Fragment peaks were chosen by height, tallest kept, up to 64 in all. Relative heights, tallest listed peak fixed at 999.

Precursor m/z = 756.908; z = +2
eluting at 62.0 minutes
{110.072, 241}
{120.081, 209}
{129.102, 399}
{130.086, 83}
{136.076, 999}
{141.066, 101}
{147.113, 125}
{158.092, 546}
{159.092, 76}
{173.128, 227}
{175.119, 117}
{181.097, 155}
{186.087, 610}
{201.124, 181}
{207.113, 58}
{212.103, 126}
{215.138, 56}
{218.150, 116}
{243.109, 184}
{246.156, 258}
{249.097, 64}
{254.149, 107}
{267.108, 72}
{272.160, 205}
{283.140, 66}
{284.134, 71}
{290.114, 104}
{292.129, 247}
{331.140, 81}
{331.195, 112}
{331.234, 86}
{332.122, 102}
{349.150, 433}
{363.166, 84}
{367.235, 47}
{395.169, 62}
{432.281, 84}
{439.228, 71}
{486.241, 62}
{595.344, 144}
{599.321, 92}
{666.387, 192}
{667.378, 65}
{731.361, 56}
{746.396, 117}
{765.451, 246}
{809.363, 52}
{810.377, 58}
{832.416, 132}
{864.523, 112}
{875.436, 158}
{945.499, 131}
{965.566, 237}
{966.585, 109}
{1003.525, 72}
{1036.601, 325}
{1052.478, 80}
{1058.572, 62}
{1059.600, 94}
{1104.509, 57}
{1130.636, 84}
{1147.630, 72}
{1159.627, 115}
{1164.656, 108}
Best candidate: NAYQATVVAYTLAK - 99%
Mods: none | Formula: C69H109N17O21 | Matched intensity: 60% | Bonds covered: 12 of 13 | Source protein: Uncharacterized protein (DPMN_178352, A0A9D4EC12) | Protein positions: 85-98 | Protein's organism: Dreissena polymorpha | Precursor neutral mass: 1511.801 Da | Termini: one end was not made by the enzyme
Fragment matches: immonium Y 136.08 | b2 186.09 | a2 158.09 | b3 349.15 | y1-H2O 129.10 | y10 1036.60 | internal YQ 292.13 | y7 765.45 | y9 965.57 | internal ATV 272.16 | y6 666.39 | y2-NH3 201.12 | y5 595.34 | y1 147.11 | y2 218.15 | y8 864.52 | y11 1164.66 | internal ATV-H2O 254.15 | b3-NH3 332.12 | y3 331.23 | internal AYQ 363.17 | y4 432.28 | y1-NH3 130.09 | b3-H2O 331.14 | y11-NH3 1147.63 | internal TL 215.14

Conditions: Sampled organism(s): Dreissena polymorpha. Protease for the digest: trypsin. Spectra from Q Exactive HF.